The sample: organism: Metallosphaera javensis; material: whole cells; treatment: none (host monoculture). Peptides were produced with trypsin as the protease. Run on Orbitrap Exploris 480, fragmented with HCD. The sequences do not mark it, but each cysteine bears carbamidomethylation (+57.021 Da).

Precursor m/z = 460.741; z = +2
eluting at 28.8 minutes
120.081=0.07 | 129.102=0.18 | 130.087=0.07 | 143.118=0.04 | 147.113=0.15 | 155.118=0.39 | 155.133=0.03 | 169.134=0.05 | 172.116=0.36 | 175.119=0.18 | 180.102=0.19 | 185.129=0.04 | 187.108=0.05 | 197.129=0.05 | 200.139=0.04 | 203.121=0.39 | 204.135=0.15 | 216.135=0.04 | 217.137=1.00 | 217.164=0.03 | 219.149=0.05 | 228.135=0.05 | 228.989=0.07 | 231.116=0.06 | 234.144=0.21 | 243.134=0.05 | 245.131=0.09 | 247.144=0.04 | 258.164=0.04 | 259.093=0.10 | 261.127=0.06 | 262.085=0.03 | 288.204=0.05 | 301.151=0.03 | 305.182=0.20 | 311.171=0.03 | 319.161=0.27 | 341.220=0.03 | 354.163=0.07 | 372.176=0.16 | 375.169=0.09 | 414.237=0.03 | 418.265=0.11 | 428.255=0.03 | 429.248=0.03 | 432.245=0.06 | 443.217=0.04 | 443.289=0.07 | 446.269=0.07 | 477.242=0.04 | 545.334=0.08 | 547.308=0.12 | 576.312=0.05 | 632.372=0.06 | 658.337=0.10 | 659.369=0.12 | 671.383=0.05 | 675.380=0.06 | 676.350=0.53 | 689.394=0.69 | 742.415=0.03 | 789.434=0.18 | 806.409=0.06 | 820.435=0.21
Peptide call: MIEELASK
Chance of being right: 99%
Alternatives: none
Modifications: none
Chemical formula: C39H69N9O14S
Calculated monoisotopic mass: 919.4685 Da
Bond coverage: 7 of 7
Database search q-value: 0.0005
Stretches of unproven order: none
Matched peaks: 129.102 [y1-H2O] | 130.087 [y1-NH3] | 147.113 [y1] | 216.135 [y2-H2O] | 217.137 [a2] | 234.144 [y2] | 245.131 [b2] | 305.182 [y3] | 354.163 [int(IEE-H2O)] | 372.176 [int(IEE)] | 418.265 [y4] | 547.308 [y5] | 658.337 [y6-H2O] | 676.350 [y6] | 789.434 [y7]